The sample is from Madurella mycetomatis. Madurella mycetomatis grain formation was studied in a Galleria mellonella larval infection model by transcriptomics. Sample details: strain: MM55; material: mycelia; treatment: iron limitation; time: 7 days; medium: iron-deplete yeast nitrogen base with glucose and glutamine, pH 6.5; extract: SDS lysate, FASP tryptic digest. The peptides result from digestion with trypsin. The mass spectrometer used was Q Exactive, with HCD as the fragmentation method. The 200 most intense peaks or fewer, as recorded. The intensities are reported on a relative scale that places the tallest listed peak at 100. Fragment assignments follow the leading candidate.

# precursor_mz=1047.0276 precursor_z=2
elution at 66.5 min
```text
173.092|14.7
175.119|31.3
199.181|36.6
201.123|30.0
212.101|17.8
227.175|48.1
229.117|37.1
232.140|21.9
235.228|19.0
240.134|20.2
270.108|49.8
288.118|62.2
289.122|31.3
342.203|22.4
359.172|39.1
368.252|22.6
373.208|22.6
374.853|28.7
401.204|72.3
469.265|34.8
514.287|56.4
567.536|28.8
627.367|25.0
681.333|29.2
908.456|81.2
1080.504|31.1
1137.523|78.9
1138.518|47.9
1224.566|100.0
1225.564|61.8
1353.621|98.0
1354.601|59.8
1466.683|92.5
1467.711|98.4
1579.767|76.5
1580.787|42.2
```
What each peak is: 175.12 y1 +R, 681.33 y6, 908.46 y8 +NL, 1080.50 y10 +GD, 1137.52 y11 +G, 1224.57 y12 +S, 1353.62 y13 +E, 1466.68 y14 +I, 1579.77 y15 +L, 173.09 b2 +AT, 288.12 b3 +D, 401.20 b4 +L, 514.29 b5 +L, 627.37 b6 +L, 270.11 b3-18, 373.21 a4, 199.18 int. LL-28, 201.12 int. DL-28, 227.18 int. LL, 229.12 int. DL, 342.20 int. DLL, 1138.52 y11 13C, 1225.56 y12 13C
Proposed peptide: ATDLLLIESGGDNLAANYSR
How sure: secure, 99%
Error: -1.4 ppm
Backbone bonds with an ion: 12 of 19
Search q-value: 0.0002
Source protein: Urease accessory protein G (MMYC01_202108, A0A175WAA6)
Residues: 143-162
Protein's organism: Madurella mycetomatis